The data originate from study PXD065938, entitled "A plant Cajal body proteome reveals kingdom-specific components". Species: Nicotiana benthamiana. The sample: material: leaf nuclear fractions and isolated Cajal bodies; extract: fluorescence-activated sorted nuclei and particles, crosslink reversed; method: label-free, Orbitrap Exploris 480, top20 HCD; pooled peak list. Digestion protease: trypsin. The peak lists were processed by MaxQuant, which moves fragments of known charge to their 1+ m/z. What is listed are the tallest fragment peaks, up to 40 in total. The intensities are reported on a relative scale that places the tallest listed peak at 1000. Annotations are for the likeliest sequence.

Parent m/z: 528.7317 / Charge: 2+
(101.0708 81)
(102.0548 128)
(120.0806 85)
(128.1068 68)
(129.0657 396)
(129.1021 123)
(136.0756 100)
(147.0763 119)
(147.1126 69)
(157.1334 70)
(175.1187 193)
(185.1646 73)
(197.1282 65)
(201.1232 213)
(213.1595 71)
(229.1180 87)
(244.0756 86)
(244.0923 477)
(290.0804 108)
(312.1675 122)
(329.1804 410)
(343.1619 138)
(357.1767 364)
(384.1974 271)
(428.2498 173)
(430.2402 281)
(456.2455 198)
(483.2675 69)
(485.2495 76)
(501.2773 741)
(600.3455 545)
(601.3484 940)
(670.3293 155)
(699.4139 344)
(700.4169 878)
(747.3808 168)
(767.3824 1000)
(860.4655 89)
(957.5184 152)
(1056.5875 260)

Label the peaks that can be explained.
101.07 is imm(Q) | 102.05 is a1 | 120.08 is imm(F) | 136.08 is imm(Y) | 175.12 is y1 | 290.08 is b2 | 384.20 is y6²⁺ | 485.25 is y3 | 670.33 is y5 | 767.38 is y6

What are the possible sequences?
EC[Carbamidomethyl]PGQYFR [98%]

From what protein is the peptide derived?
Translin (LOC104232890, A0A1U7XC15, Nicotiana sylvestris), residues 145 to 152; the same sequence is also encoded elsewhere (other genes: 2).

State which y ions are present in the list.
y1, y3, y5 and y6.

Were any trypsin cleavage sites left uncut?
None were missed.

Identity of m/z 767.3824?
The identity of the m/z 767.3824 peak is y6: the last 6 residues (PGQYFR), charge 1+.